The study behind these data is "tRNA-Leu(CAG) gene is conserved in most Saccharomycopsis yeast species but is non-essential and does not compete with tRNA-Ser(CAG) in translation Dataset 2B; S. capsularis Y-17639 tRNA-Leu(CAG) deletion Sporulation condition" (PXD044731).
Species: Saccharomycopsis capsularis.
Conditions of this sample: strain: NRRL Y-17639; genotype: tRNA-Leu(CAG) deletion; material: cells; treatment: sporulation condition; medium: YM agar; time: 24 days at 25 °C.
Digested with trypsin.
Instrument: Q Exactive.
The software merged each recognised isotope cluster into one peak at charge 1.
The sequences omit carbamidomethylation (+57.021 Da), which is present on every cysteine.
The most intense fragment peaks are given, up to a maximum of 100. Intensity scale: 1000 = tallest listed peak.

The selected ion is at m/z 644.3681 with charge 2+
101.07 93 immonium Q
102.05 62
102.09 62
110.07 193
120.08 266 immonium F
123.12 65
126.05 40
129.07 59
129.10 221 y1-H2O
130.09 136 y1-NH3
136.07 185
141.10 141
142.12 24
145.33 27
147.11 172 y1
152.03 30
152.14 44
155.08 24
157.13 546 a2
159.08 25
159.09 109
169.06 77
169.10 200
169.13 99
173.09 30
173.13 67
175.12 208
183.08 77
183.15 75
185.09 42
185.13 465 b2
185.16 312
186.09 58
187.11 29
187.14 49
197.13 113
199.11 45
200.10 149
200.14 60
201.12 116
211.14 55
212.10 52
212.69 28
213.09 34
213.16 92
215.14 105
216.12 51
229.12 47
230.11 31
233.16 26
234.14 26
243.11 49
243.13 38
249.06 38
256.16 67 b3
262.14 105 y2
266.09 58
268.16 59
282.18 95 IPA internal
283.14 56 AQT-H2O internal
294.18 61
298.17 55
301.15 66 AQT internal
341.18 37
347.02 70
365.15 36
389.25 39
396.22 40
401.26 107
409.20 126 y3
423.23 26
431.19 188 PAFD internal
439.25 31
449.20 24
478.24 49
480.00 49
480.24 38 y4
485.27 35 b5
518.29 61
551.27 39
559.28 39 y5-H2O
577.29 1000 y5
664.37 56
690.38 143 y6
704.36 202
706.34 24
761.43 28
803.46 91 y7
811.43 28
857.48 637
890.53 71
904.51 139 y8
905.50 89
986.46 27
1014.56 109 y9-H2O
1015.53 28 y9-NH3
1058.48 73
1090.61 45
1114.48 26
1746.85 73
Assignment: ALAQTLIPAFDK (very high)
Elemental formula: C60H98N14O17
Theoretical neutral mass: 1286.7234 Da
Mass error: -1.4 ppm
Explained intensity: 42%
Source protein: Ggc1 protein (DASC09_060510, A0AAV5QUW7)
Precursor neutral mass: 1286.722 Da
Termini: one end was not made by the enzyme